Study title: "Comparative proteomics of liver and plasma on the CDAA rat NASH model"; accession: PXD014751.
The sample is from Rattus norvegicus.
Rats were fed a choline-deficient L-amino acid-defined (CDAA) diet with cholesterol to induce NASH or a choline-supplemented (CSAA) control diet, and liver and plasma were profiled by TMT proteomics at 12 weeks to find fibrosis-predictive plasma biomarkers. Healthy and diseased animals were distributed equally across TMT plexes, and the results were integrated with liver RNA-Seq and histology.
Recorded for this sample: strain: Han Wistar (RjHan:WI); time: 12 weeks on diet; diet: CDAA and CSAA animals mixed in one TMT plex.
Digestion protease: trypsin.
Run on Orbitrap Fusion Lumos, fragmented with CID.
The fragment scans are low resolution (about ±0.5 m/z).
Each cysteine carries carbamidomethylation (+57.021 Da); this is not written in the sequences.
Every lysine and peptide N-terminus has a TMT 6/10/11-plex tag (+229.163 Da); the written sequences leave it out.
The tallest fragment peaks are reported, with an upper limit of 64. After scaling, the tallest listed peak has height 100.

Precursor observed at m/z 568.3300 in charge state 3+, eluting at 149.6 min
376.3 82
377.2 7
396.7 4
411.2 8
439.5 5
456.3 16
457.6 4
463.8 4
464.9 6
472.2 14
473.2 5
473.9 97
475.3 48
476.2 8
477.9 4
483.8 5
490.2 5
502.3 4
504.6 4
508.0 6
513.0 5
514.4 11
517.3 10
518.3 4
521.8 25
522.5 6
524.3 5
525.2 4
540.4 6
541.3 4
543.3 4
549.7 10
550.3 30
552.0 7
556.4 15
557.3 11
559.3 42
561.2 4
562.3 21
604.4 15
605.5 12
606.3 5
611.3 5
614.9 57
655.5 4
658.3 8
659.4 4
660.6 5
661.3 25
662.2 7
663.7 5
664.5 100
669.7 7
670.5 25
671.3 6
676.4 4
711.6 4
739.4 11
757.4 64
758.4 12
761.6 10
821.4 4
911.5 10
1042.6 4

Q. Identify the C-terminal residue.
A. K = lysine.

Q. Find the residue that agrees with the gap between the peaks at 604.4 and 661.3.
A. It works out to 56.9, which fits glycine (G) (residue mass 57.0).

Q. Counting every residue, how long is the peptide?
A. It contains 12 residues.

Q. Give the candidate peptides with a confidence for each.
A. EVVLSPGMGEVK
Est. probability: 99%

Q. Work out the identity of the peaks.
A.
y1: 376.3
y1 13C: 377.2
b7²⁺: 456.3
y7²⁺: 473.9
y2: 475.3
y2 13C: 476.2
y8²⁺: 517.3
b8²⁺: 521.8
b9²⁺: 550.3
precursor-H2O³⁺: 562.3
y3: 604.4
b10²⁺: 614.9
y4: 661.3
y4 13C: 662.2
b11²⁺: 664.5
b4: 670.5
b4 13C: 671.3
b5-H2O: 739.4
b5: 757.4
b5 13C: 758.4
b7: 911.5
b8: 1042.6